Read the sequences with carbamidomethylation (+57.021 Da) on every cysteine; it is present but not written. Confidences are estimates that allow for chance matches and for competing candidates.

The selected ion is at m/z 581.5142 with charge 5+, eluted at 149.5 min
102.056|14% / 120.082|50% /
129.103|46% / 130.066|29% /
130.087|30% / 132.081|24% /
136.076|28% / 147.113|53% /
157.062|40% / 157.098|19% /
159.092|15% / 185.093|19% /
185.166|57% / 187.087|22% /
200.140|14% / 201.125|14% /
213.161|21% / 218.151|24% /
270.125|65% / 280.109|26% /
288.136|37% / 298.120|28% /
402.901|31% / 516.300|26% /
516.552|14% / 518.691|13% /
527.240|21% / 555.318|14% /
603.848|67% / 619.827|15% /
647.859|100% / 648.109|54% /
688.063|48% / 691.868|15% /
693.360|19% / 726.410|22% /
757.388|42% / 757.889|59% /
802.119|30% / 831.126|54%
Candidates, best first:
1. EWPSNLDLRKELSEPSSTRIYAIAK (highly likely)
Intensity explained: 43%
Protein match: Carbamoyl-phosphate synthase [ammonia], mitochondrial (CPS1, P31327)
Protein positions: 832-856
Organism: Homo sapiens
Order not shown by the fragments: E1-P3, N5-L6, L8-E14, S16-I23
Peak annotations:
- 102.056: a_1+
- 129.103: y_1-H2O+
- 130.087: y_1-NH3+
- 136.076: imm. Y
- 147.113: y_1+
- 159.092: imm. W
- 200.140: y_2-H2O+
- 201.125: y_2-NH3+
- 218.151: y_2+
- 288.136: a_2+
- 298.120: b_2-H2O+
- 402.901: y_11+++
- 555.318: y_10++
- 603.848: y_11++
- 688.063: y_18+++
- 726.410: y_19+++
- 802.119: y_21+++
- 831.126: y_22+++

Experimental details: Species: Homo sapiens. Conditions of this sample: method: Q Exactive, LC-MS/MS. Enzymatic digestion was performed using trypsin. Precursors were fragmented using HCD.